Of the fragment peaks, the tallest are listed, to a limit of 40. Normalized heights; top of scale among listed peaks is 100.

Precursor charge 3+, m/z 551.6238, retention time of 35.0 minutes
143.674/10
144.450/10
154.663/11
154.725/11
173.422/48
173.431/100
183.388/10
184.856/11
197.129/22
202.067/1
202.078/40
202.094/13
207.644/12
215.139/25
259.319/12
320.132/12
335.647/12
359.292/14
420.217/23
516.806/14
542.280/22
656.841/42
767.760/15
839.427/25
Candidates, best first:
  ELVDLLMHHDRFK 0.60
Precursor neutral mass: 1651.850 Da
What each peak is:
- a_2, 215.139
- y_6^2, 420.217
- y_8^2, 542.280
- y_6, 839.427

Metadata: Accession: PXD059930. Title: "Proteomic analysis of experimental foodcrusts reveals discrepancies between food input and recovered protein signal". Salmon, beef fat and beetroot were mixed in 20% steps (21 mixtures), cooked repeatedly in ceramic vessels and the charred foodcrust was sampled after the 1st, 5th and 9th cooking and after 52 days of burial. Proteomics tested how well the recovered proteins reflect the food input. This deposit holds a few food reference runs and a foodcrust run. Proteins were proteolysed with trypsin. Fragmentation was carried out by HCD, with Orbitrap Fusion as the instrument.